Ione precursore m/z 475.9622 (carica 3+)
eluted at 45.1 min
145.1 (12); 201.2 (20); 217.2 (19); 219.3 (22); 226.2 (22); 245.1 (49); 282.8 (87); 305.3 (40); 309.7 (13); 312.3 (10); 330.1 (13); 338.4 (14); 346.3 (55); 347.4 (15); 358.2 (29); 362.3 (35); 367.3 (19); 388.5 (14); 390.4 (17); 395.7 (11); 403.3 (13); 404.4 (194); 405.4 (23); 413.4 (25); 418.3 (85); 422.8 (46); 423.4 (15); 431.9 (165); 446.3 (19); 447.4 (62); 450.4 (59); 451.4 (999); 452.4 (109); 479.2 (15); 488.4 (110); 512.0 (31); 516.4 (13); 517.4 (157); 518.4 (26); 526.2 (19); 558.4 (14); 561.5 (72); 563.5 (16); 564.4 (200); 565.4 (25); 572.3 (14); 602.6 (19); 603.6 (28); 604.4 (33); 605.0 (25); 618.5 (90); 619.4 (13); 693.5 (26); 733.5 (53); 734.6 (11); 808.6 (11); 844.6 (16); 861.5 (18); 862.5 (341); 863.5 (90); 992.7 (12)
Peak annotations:
451.4 y(1)
226.2 y(1)^2
564.4 y(2)
282.8 y(2)^2
693.5 y(3)
512.0 y(6)^2
404.4 b(1)
517.4 b(2)
618.5 b(3)
733.5 b(4)
862.5 b(5)
431.9 b(5)^2
488.4 b(6)^2
358.2 b(4)-H2O^2
422.8 b(5)-H2O^2
405.4 b(1) 13C
452.4 y(1) 13C
518.4 b(2) 13C
565.4 y(2) 13C
619.4 b(3) 13C
734.6 b(4) 13C
863.5 b(5) 13C
Suggested sequence: (itraq8)-VLTDELK(itraq8)
Match probability: 95%
Other possibilities: none
Modified residues: an iTRAQ 8-plex tag on the N-terminus and an iTRAQ 8-plex tag on K7
Error: -3.7 ppm
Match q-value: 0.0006
Protein: Transforming growth factor-beta-induced protein ig-h3 (Tgfbi, D4A8G5)
Protein positions: 180-186
Observed mass: 1424.865 Da

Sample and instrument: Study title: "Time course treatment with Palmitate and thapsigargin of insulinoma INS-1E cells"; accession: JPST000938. Sample: Rattus rattus. The sample: material: INS-1E insulinoma cells; strain: INS-1E. Proteolytic enzyme: trypsin. The instrument was LTQ Orbitrap Velos, and the fragmentation method was CID. Fragments were measured at unit resolution, so match them within 0.5 m/z.